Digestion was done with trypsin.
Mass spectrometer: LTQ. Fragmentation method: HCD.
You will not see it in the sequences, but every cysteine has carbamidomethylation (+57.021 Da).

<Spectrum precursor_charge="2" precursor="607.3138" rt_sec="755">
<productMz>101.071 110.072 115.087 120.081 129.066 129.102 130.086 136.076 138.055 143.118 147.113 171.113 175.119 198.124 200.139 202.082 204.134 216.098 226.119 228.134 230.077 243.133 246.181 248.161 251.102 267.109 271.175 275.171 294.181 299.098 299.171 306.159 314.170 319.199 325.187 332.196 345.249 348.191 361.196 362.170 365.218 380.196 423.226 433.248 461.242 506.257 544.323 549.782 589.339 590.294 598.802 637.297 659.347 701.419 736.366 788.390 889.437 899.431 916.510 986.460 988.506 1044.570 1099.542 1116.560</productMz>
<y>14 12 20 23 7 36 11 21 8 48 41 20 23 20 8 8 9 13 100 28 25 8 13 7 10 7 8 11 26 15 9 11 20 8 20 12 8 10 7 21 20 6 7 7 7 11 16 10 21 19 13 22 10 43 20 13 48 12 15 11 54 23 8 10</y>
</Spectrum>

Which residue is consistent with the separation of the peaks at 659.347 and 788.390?
The gap is 129.043, which matches glutamate (E), residue mass 129.043.

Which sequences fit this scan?
#1 PQVTEDQIQR - very high, 99%

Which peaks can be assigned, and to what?
175.119 [y1 +R]; 544.323 [y4 +QIQ]; 659.347 [y5 +D]; 788.390 [y6 +E]; 889.437 [y7 +T]; 988.506 [y8 +V]; 1116.560 [y9 +Q]; 226.119 [b2 +PQ]; 325.187 [b3 +V]; 1099.542 [y9-NH3]; 549.782 [y9-H2O(2+)]; 198.124 [a2]; 598.802 [p-NH3(2+)]; 101.071 [Q immonium]

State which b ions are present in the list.
b2 and b3.

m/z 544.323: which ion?
That's y4 at m/z 544.323, in other words the last 4 residues (QIQR), charge 1+.